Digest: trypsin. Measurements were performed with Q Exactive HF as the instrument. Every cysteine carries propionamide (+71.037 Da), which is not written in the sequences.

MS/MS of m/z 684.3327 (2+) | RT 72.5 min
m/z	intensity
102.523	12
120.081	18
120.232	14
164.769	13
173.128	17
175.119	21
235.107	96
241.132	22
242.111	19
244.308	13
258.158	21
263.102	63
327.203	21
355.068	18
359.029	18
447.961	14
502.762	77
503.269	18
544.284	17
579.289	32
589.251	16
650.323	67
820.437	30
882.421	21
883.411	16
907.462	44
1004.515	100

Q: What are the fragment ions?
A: 175.119 (y1), 579.289 (y5), 650.323 (y6), 820.437 (y8), 907.462 (y9), 1004.515 (y10), 502.762 (y10 2+), 263.102 (b2), 544.284 (y11-H2O 2+), 235.107 (a2), 242.111 (internal-PSG), 120.081 (imm(F))

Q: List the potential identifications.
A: DFTPSGIAGAFQ[+0.9840]R
Conf.: 95%
Runners-up: -

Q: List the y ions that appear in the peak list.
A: y1, y5, y6, y8, y9 and y10.

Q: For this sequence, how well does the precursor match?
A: The computed m/z is 684.3331; the error is therefore -0.6 ppm.

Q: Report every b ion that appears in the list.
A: b2.

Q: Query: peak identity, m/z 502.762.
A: m/z 502.762 = y10 2+; the last 10 residues (PSGIAGAFQR), charge 2+.